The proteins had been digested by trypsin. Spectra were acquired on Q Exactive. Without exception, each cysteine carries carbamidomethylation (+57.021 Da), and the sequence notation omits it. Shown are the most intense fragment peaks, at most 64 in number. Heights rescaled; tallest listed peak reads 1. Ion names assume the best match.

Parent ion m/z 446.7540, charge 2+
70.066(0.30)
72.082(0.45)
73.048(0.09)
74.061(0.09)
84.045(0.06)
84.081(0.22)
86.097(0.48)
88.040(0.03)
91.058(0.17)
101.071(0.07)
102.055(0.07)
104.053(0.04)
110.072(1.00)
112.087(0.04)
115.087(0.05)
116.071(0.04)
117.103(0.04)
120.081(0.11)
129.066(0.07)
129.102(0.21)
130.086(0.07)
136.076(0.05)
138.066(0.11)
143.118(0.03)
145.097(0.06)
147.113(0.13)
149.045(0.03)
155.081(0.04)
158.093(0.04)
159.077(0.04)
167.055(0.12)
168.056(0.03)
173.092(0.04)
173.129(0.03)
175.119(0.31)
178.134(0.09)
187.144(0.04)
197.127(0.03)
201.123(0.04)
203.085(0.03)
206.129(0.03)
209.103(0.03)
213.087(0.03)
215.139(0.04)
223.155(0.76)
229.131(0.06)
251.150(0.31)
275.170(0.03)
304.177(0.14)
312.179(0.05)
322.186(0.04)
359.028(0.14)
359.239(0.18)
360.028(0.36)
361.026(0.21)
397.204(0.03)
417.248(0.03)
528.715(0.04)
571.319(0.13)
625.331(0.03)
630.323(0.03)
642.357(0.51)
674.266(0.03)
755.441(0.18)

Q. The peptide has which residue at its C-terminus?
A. That is arginine (R).

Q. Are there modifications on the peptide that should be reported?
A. No, none to report.

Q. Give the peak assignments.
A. 175.12 y1 +R | 359.24 y3 +LA | 571.32 y5 +PD | 642.36 y6 +A | 755.44 y7 +I | 251.15 b2 +HI | 322.19 b3 +A | 158.09 y1-NH3 | 229.13 y2-NH3 | 625.33 y6-NH3 | 304.18 b3-H2O | 223.16 a2 | 213.09 int(PD) | 70.07 immonium P | 86.10 immonium L/I | 88.04 immonium D | 110.07 immonium H | 112.09 immonium R-NH3

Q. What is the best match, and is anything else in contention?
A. {"HIAPDLAR": "99%"}